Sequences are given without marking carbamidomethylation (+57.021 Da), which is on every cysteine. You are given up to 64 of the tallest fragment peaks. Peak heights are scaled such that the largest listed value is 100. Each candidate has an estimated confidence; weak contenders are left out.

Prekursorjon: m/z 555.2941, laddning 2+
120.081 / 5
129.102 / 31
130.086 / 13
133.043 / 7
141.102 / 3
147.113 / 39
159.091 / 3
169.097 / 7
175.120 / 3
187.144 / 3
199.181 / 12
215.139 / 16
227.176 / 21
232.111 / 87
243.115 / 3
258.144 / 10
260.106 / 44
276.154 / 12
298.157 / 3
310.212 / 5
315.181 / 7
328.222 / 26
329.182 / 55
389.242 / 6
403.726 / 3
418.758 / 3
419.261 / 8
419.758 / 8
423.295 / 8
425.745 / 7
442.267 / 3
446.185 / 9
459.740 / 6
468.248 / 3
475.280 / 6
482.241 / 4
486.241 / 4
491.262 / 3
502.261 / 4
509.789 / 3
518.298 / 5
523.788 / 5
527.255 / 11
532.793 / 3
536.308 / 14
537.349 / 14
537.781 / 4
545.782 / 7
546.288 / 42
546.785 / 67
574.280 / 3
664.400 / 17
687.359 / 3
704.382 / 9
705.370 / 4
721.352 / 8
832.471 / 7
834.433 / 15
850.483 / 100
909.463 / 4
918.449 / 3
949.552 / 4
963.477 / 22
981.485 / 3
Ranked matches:
- CVWKFLEK (confident, 99%)
Modifications: only the fixed ones
Formula: C53H80N12O12S
Calculated mass: 1108.5739 Da
Matched intensity: 68%
Backbone bonds with an ion: 7 of 7
Measured neutral mass: 1108.574 Da
Peaks accounted for:
mz,ion
850.483,y6
232.111,a2
546.785,prec-NH3++
260.106,b2
546.288,prec-H2O++
147.113,y1
129.102,y1-H2O
963.477,b7
664.400,y5
834.433,b6
536.308,y4
130.086,y1-NH3
276.154,y2
258.144,y2-H2O
446.185,b3
721.352,b5
315.181,int. WK
425.745,y6++
832.471,y6-H2O
133.043,a1
389.242,y3
475.280,y7++
518.298,y4-H2O
120.081,immonium F
949.552,y7
482.241,b7++
574.280,b4
159.091,immonium W

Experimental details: Sample details: run type: standard. Dissociation method: HCD. Material: synthetic peptides.